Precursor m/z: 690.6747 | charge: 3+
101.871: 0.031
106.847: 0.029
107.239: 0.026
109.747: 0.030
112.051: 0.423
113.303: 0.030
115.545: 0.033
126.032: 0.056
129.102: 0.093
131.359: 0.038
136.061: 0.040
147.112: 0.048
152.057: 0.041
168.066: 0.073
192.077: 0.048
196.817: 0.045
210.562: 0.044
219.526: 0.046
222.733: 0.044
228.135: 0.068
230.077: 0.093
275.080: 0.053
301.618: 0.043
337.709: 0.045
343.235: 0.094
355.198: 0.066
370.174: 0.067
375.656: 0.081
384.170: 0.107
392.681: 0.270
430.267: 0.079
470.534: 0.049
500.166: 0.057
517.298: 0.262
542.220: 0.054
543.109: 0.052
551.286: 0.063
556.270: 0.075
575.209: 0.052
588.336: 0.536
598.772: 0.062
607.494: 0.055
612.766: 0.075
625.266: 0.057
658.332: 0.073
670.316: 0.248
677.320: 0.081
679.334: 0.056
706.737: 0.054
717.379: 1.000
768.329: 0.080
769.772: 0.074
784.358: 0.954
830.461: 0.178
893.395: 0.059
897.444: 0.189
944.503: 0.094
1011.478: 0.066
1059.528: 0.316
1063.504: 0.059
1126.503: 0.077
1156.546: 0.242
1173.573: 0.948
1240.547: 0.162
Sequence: KPESNNNINDNLEASSPVK
Confidence: 0.99
Other candidates: none close
Formula: C85H140N26O34
Monoisotopic mass: 2069.0025 Da
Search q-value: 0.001
Order taken from the database: K1-E3, S4-N5, P17-V18
Peak assignments: {"147.112": "y1+", "343.235": "y3+", "430.267": "y4+", "517.298": "y5+", "588.336": "y6+", "717.379": "y7+", "830.461": "y8+", "944.503": "y9+", "1059.528": "y10+", "1173.573": "y11+", "355.198": "b3+", "556.270": "b5+", "670.316": "b6+", "784.358": "b7+", "392.681": "b7++", "897.444": "b8+", "1011.478": "b9+", "1126.503": "b10+", "1240.547": "b11+", "677.320": "b12++", "129.102": "y1-H2O+", "1156.546": "y11-NH3+", "384.170": "b7-NH3++", "228.135": "int NI", "230.077": "int ND", "542.220": "int PESNN"}

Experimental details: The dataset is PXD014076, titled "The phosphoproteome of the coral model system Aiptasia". The sample material stems from Exaiptasia diaphana. Sample details: material: whole anemones; extract: TiO2 phosphopeptide enrichment after high pH fractionation. The proteins were cleaved with trypsin. Fragments with a clear isotope pattern were recalculated as singly charged ions.